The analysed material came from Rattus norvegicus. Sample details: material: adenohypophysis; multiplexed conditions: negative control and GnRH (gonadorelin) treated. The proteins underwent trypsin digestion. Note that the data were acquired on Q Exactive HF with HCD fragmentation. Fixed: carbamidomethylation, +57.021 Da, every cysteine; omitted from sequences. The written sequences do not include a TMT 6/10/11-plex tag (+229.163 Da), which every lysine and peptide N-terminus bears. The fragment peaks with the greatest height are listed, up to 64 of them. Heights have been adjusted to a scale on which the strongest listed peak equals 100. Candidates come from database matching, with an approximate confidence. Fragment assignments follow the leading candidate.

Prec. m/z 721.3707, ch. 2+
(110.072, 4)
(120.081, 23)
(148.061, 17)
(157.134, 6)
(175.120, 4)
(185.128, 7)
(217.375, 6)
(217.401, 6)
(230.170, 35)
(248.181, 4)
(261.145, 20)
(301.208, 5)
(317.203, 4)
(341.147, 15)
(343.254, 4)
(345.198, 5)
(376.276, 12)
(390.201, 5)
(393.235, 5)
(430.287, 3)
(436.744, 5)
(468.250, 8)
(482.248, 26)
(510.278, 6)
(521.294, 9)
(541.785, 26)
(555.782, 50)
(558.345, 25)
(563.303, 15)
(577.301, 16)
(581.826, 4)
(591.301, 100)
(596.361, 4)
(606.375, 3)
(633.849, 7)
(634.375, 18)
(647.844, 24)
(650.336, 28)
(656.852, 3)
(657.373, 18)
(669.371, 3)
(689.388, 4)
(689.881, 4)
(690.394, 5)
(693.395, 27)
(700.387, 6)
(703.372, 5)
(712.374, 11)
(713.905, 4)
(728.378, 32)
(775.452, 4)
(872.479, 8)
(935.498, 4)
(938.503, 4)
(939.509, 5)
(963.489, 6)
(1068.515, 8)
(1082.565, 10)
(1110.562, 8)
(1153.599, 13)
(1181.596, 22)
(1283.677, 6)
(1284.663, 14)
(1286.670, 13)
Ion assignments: 148.06 (y1 +E) | 261.15 (y2 +L) | 963.49 (b7) | 482.25 (b7^2) | 1110.56 (b8 +F) | 555.78 (b8^2) | 1181.60 (b9 +A) | 591.30 (b9^2) | 647.84 (b10^2 +L) | 935.50 (a7) | 1082.57 (a8) | 1153.60 (a9) | 120.08 (imm(F)) | 230.17 (whole tag)
Suggested sequence: RVSSGSCFALE, 0.90
Chemical formula: C58[13C]4H101N16[15N]O20S
Share of listed intensity explained: 44%
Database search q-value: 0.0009
Organism: Rattus norvegicus
Order not fixed by the main ion series: R1-C7